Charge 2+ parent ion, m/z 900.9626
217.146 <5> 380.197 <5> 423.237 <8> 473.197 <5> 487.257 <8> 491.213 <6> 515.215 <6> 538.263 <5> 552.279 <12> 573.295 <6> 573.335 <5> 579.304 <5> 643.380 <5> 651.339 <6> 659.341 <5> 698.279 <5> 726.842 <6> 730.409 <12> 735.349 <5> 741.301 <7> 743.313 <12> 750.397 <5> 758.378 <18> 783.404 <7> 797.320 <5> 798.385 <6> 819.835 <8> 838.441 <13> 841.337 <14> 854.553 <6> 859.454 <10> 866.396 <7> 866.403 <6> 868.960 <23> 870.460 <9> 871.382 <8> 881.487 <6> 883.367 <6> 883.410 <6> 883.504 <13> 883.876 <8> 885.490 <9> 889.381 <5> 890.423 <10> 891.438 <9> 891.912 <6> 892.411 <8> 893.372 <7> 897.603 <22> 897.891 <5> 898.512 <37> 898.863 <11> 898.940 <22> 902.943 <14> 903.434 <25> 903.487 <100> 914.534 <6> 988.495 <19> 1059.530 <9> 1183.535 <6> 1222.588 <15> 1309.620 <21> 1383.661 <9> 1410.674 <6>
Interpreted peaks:
mz,ion
423.237,b4
552.279,b5
651.339,b6
726.842,b13-H2O^2+
758.378,y13^2+
798.385,b7
868.960,prec-CH4SO^2+
1183.535,b10
1383.661,b12
Hits: {"TAIHEVM(ox)EQQTVSIAK": 0.90}
Formula: C76H129N21O27S | Precursor error: +1.1 ppm | Cleavages seen: 7 of 15 | From protein: DNA replication licensing factor MCM7 (MCM7, P43299) | Protein positions: 451-466 | Protein's organism: Arabidopsis thaliana

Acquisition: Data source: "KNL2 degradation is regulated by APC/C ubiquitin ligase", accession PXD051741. Source organism: Arabidopsis thaliana. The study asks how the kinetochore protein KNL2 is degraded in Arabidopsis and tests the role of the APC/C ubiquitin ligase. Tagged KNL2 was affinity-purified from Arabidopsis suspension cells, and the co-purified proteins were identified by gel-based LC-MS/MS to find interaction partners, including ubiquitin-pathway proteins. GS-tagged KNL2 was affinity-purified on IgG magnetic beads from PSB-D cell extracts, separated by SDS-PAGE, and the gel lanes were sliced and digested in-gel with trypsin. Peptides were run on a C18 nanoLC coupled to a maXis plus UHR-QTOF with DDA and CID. Sample details: extract: IgG bead affinity purification, in-gel tryptic digest. Digestion of the proteins employed trypsin. Measured on maXis.